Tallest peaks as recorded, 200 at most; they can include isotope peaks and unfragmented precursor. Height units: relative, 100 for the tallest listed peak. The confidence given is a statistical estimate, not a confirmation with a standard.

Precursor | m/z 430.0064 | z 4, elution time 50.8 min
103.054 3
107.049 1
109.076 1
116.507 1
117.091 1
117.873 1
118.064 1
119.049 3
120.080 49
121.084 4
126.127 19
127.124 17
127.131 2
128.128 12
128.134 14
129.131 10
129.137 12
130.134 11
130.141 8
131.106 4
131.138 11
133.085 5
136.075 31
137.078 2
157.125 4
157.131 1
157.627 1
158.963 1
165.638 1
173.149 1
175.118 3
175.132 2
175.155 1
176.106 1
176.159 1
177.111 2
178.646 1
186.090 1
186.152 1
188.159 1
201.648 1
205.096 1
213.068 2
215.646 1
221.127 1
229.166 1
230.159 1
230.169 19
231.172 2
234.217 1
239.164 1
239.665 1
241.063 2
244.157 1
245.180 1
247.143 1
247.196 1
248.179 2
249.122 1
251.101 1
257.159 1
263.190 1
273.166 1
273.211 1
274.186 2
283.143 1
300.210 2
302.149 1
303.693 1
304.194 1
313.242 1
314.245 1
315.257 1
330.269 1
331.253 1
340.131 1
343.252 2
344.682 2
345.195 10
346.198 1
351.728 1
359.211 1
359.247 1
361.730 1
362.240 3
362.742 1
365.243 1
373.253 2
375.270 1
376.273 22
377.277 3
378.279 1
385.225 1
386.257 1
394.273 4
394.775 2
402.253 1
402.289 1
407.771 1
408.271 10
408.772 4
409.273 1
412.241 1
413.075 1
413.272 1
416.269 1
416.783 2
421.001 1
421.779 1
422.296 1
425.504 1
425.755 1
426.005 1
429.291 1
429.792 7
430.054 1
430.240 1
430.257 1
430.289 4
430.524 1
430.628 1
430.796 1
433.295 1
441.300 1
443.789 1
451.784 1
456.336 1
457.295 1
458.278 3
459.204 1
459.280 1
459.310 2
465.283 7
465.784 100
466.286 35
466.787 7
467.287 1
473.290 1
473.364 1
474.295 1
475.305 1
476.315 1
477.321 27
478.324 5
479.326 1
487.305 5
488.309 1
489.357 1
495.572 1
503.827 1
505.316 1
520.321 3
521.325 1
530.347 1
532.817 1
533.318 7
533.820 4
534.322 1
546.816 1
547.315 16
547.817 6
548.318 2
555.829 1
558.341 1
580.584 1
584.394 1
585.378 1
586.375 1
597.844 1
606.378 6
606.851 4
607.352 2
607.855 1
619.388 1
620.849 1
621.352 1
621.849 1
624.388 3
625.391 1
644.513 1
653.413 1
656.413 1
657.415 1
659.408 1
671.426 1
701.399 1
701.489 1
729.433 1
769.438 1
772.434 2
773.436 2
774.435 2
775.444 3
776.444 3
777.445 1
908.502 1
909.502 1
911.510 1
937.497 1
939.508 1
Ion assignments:
b4(2+): 465.78
F immonium: 120.08
b4(2+) M+1: 466.29
Y immonium: 136.08
y2: 477.32
y1: 376.27
tag ion: 230.17
reporter: 126.13
reporter: 127.12
b5(2+): 547.32
reporter: 128.13
reporter: 128.13
reporter: 129.14
reporter: 131.14
reporter: 130.13
b1: 345.20
b3(2+): 408.27
reporter: 129.13
reporter: 130.14
b4(2+) M+2: 466.79
b5(2+) M+1: 547.82
y3-18: 606.38
y2 M+1: 478.32
F immonium M+1: 121.08
b3(2+) M+1: 408.77
y1 M+1: 377.28
y3: 624.39
b2: 458.28
Y immonium M+1: 137.08
y2-18: 459.31
b5(2+) M+2: 548.32
reporter: 127.13
tag ion M+1: 231.17
y2(2+): 239.16
precursor-18(4+) M+1: 425.76
b6(2+): 620.85
y3-18(2+): 303.69
y2-18(2+): 230.16
precursor-18(4+): 425.50
b1 M+1: 346.20
internal LK[+229.1629]D: 586.38
b6(2+) M+1: 621.35
b4(2+) M+3: 467.29
b3(2+) M+2: 409.27
internal FT: 249.12
internal FT-28: 221.13
y3 M+1: 625.39
b2 M+1: 459.28
y2 M+2: 479.33
y4-18: 769.44
internal K[+229.1629]D: 473.29
y2(2+) M+1: 239.67
y1-17: 359.25
precursor-18(4+) M+2: 426.01
y4-18(2+): 385.23
b6(2+) M+2: 621.85
y1 M+2: 378.28
y3-18(2+) M+1: 304.19
Rank 1: [+229.1629]-DLK[+229.1629]DYFTK[+229.1629]
Match confidence: 0.99
Also possible: n/a
Mods: a TMT 6/10/11-plex tag on the N-terminus, a TMT 6/10/11-plex tag on K3 and a TMT 6/10/11-plex tag on K8
Calculated mass: 1716.0067 Da
Precursor error: -5.9 ppm
Matched intensity: 75%
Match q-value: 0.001
Protein match: Heterogeneous nuclear ribonucleoprotein A/B (Hnrnpab, Q99020)

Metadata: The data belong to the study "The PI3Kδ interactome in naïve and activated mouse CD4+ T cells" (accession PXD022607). The sample was sourced from Mus musculus. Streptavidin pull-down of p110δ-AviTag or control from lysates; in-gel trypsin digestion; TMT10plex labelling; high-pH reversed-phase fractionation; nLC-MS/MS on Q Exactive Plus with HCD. The sample: material: CD4+ T cell blasts; extract: streptavidin affinity purification; mixed: p110δ-AviTag vs control pull-down, unstimulated vs TCR-stimulated. Digestion enzyme: trypsin. The spectra come from Q Exactive Plus, and fragmentation was by HCD.